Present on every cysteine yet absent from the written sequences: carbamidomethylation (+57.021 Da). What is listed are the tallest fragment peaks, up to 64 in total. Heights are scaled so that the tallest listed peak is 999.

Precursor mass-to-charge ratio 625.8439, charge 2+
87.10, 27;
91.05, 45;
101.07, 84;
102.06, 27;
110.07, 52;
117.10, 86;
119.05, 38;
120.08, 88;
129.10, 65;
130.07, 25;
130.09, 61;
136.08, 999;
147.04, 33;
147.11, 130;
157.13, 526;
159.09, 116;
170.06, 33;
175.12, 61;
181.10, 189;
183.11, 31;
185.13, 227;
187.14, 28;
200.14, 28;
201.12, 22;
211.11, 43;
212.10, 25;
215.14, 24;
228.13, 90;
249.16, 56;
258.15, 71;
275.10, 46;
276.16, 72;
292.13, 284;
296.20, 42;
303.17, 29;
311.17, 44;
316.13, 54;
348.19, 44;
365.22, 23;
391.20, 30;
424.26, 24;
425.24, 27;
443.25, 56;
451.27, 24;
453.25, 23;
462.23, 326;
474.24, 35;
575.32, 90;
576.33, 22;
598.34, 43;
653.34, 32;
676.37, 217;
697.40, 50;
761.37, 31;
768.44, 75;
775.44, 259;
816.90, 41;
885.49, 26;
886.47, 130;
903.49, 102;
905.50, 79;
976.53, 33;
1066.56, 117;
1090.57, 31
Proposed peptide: ALYQVTIWEK 99%
PTMs: none; Formula: C60H91N13O16; Calculated monoisotopic mass: 1249.6707 Da; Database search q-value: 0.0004; Neutral mass: 1249.673 Da
Interpreted peaks:
Imm-Y	136.08
a(2)	157.13
y(3)	462.23
internal YQ	292.13
y(6)	775.44
b(2)	185.13
b(6)	676.37
y(7)-NH3	886.47
y(1)	147.11
y(8)	1066.56
Imm-W	159.09
y(7)	903.49
b(5)	575.32
internal QV	228.13
Imm-Q	101.07
y(2)	276.16
y(2)-H2O	258.15
y(1)-H2O	129.10
y(1)-NH3	130.09
y(7)-H2O++	443.25
internal WE	316.13
b(3)	348.19
internal VT-H2O	183.11
internal YQV	391.20
internal TI-CO	187.14
internal QV-CO	200.14
Imm-E	102.06
y(7)-H2O	885.49
internal TI	215.14
internal VT	201.12

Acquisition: The proteins were cleaved with trypsin. Peptides were fragmented with HCD.